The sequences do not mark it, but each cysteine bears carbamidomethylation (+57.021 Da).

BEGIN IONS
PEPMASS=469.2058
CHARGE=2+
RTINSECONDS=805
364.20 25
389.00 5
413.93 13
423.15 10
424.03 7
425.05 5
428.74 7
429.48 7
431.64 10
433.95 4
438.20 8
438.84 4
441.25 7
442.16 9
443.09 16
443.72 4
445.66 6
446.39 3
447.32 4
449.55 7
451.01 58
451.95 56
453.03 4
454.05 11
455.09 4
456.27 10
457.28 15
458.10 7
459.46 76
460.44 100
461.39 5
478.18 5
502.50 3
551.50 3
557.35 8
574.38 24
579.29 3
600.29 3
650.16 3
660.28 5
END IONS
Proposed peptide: VSTTANCQG
Estimated confidence: good, 95%
PTMs: only the fixed ones
Theoretical neutral mass: 936.3971 Da
Precursor error: -0.1 ppm
Intensity explained: 30%
Cleavages seen: 2 of 8
Termini: one end was not made by the enzyme
Residues the ladder does not order: V1-A5, C7-G9
Peaks accounted for:
* 364.20 = y3+
* 478.18 = y4+
* 574.38 = b6+
* 442.16 = b5-H2O+
* 557.35 = b6-NH3+
* 460.44 = parent-H2O++

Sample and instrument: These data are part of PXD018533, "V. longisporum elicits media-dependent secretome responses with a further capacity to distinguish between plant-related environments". The biological source of the sample is Verticillium longisporum. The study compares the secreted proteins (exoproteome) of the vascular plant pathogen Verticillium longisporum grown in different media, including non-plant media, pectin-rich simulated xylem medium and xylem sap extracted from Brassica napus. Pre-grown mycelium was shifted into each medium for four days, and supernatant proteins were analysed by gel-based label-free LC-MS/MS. Supernatant proteins precipitated with TCA/acetone, separated by 12% SDS-PAGE, lanes cut into ten slices, in-gel trypsin digestion; C18 PepMap nano-LC with LTQ Velos Pro MS/MS; Proteome Discoverer Sequest/Mascot search, spectral counting. Recorded for this sample: strain: Vl43; material: culture supernatant (exoproteome); medium: simulated xylem medium; time: 4 days in test medium after 4 days pre-culture. Protease: trypsin. Acquired on LTQ Orbitrap Velos with CID. Fragments were measured at unit resolution, so match them within 0.5 m/z.